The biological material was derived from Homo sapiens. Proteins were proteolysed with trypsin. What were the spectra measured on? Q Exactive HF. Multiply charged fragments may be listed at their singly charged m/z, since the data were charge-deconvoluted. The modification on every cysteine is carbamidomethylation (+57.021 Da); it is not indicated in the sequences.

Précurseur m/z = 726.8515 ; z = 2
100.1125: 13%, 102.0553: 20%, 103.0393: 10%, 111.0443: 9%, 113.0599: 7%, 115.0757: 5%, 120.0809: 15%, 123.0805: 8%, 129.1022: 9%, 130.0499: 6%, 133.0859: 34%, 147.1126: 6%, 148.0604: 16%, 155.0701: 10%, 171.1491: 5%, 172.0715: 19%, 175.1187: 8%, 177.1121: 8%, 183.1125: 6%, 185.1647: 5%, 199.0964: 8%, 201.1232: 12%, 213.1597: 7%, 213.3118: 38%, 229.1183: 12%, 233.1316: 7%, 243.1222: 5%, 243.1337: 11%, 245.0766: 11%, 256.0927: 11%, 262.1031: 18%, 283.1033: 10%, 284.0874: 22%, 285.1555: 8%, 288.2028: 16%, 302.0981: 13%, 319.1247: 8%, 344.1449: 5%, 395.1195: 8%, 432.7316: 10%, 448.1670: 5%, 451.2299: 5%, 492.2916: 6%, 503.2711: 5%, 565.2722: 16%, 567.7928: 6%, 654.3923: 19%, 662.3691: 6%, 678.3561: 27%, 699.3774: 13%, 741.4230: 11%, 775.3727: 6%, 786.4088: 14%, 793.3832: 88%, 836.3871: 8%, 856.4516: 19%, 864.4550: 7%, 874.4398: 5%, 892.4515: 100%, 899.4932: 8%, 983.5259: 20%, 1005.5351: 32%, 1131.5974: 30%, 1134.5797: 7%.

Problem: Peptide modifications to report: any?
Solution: No, none to report.

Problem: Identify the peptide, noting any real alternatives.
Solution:
1. LGEHNIEVLEGNE	0.99

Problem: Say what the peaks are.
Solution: 148.06 -> y1, 262.10 -> y2, 319.12 -> y3, 448.17 -> y4, 793.38 -> b7, 892.45 -> b8, 1005.54 -> b9, 503.27 -> b9++, 1134.58 -> b10, 567.79 -> b10++, 130.05 -> y1-H2O, 245.08 -> y2-NH3, 302.10 -> y3-NH3, 775.37 -> b7-H2O, 874.44 -> b8-H2O, 864.46 -> a8, 102.06 -> immonium E

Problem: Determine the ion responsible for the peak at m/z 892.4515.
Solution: m/z 892.4515, ion b8, the first 8 residues (LGEHNIEV), charge 1+.

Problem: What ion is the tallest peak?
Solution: At m/z 892.4515: b8, corresponding to the first 8 residues (LGEHNIEV), charge 1+.